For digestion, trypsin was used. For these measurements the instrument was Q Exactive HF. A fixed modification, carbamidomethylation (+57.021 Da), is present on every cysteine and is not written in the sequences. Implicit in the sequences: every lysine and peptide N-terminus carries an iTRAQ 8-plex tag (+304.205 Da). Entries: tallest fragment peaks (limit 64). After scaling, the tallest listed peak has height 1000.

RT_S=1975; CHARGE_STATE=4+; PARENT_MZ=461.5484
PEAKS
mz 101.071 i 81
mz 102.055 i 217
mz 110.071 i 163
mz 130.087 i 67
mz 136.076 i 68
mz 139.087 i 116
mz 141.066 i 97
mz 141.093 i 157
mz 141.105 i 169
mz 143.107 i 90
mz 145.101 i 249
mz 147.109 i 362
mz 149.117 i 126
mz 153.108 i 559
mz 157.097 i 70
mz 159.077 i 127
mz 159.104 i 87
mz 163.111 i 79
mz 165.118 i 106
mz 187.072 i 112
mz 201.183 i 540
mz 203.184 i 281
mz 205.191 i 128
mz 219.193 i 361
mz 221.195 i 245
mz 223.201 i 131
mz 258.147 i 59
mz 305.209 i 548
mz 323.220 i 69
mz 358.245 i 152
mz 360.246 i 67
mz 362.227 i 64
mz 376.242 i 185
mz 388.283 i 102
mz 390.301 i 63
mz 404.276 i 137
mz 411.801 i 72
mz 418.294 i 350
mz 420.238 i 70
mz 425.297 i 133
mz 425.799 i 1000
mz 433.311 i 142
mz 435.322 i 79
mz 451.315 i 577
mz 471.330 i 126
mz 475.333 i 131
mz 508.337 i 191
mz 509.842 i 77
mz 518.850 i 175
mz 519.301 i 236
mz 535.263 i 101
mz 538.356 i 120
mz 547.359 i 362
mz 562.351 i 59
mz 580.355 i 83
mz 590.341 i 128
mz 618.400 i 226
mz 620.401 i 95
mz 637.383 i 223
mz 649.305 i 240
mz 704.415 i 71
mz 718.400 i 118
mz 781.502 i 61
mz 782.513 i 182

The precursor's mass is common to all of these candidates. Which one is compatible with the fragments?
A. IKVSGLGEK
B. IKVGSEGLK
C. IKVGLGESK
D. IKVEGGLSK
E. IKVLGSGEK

A
Matched b and y ions by option: 8 for A, 5 for B, 5 for C, 5 for D and 6 for E.

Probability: 99%
Fragment ions:
- 102.055: immonium E
- 305.209: tag ion
- 390.301: a1
- 418.294: b1
- 425.799: b2^2
- 451.315: y1
- 475.333: b3^2
- 509.842: b4-H2O^2
- 518.850: b4^2
- 538.356: b5-H2O^2
- 547.359: b5^2
- 562.351: y2-H2O
- 580.355: y2
- 637.383: y3